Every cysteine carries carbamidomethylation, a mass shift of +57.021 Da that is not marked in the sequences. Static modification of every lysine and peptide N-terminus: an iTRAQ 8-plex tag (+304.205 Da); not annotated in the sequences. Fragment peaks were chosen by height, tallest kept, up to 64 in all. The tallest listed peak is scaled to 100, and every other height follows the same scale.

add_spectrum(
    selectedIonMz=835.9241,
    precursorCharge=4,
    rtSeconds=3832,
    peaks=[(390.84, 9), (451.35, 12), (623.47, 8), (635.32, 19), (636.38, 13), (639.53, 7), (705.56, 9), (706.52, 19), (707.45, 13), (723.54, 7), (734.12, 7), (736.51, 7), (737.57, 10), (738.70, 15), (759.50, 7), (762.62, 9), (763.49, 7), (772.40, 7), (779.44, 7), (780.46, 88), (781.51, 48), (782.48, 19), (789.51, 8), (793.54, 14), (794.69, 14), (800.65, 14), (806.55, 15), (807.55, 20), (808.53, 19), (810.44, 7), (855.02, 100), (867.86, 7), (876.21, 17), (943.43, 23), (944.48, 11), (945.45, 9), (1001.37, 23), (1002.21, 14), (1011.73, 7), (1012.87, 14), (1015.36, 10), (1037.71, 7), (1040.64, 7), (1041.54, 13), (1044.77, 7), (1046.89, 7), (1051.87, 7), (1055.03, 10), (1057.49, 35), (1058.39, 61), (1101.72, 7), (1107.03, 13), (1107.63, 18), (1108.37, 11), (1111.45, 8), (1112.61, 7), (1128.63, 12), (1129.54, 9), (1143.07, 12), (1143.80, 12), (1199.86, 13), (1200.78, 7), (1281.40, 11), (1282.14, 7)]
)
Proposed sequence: IM[Oxidation]DIPFVLSANLHGGDLVANYPYDETR
Conf.: 0.90
Also possible: none in contention
Modified residues: oxidation on M2; Calculated mass: 3339.6752 Da; Error: -2.4 ppm; Share of listed intensity explained: 36%; Protein: Carboxypeptidase E (Cpe, P15087); Specificity: one end was not made by the enzyme
Annotation:
* 390.84 = y6²⁺
* 780.46 = y6
* 781.51 = y6 13C
* 793.54 = b4
* 943.43 = y7
* 944.48 = y7 13C
* 1001.37 = b16²⁺
* 1037.71 = b6
* 1046.89 = y19²⁺
* 1057.49 = y8
* 1107.03 = b18²⁺
* 1111.45 = y9-NH3
* 1128.63 = y9
* 1129.54 = y9 13C
* 1143.07 = b19²⁺
* 1143.80 = y21-H2O²⁺
* 1199.86 = b20²⁺
* 1281.40 = b21²⁺

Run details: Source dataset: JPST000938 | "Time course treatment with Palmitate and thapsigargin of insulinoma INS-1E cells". The sample comes from Rattus rattus. Recorded for this sample: material: INS-1E insulinoma cells; strain: INS-1E. Digestion: trypsin. Spectra were acquired by CID fragmentation; the instrument was LTQ Orbitrap Velos. The fragment scans are low resolution (about ±0.5 m/z).